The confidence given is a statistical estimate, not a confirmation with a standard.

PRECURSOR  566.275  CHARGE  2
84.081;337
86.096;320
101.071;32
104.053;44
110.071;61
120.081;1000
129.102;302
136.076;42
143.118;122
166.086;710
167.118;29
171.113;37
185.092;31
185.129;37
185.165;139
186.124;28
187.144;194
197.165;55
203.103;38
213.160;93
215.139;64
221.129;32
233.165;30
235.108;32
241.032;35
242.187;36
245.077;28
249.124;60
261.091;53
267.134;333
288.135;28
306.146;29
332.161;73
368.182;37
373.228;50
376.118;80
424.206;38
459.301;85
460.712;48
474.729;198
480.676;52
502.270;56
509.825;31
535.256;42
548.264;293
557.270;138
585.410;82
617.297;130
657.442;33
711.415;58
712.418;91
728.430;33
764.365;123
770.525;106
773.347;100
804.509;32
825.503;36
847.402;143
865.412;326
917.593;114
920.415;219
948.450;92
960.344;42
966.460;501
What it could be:
#1 KIMEDFTTF (confidence 99%)
Mods: none | Matched intensity: 62% | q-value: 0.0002 | Protein's organism: Homo sapiens | Residues the ladder does not order: K1-I2
Identified fragments: imm K-NH3 84.081 | imm L/I 86.096 | imm M 104.053 | imm F 120.081 | y1 166.086 | internal TT-H2O 185.092 | internal TT 203.103 | b2 242.187 | internal ED 245.077 | y2-H2O 249.124 | internal ME 261.091 | y2 267.134 | y3 368.182 | b3 373.228 | internal MED 376.118 | b7-H2O²⁺ 424.206 | b8-H2O²⁺ 474.729 | b4 502.270 | prec-H2O²⁺ 557.270 | b5 617.297 | b6 764.365 | b7-H2O 847.402 | b7 865.412 | b8-H2O 948.450 | b8 966.460

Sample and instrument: Organism of origin: Homo sapiens. Was there a digestion step? No, the peptides were measured without protease treatment. Instrument used: Orbitrap Fusion. Fragmentation used: HCD.